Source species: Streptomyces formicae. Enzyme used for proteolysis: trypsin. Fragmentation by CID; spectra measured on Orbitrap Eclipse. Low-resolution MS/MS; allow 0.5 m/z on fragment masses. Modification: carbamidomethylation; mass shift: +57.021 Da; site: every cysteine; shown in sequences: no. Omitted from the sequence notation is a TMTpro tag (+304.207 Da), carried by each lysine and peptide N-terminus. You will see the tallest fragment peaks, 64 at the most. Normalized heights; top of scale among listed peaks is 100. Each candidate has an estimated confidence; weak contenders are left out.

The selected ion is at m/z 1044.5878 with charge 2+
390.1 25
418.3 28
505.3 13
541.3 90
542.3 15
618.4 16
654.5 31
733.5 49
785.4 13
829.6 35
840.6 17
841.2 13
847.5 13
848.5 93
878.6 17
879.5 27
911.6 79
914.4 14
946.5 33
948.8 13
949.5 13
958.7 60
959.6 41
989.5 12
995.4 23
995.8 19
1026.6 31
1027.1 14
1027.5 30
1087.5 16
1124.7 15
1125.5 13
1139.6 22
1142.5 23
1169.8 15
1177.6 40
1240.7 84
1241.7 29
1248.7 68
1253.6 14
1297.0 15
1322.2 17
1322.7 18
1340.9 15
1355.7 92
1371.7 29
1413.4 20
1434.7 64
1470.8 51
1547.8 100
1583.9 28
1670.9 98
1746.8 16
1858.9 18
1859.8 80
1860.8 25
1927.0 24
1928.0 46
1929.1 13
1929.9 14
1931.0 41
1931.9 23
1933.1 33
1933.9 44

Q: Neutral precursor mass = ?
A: (m/z − 1.00728) × 2 = 2087.161 Da.

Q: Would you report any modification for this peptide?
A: No modification to report.

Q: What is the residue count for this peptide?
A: Its length is 16 residues.

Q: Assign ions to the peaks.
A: y5 (541.3), y6 +L (654.5), y7 +W (840.6), y8 +A (911.6), y10 +VE (1139.6), y11 +T (1240.7), y12 +D (1355.7), y13 +D (1470.8), y14 +L (1583.9), y15 +S (1670.9), b1 +L (418.3), b2 +S (505.3), b3 +L (618.4), b4 +D (733.5), b5 +D (848.5), b6 +T (949.5), b8 +VE (1177.6), b9 +A (1248.7), b10 +W (1434.7), b11 +L (1547.8), y5 iso1 (542.3), y11 iso1 (1241.7)

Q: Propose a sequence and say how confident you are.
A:
  LSLDDTVEAWLPGLVR | secure

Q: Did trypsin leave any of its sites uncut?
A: None present.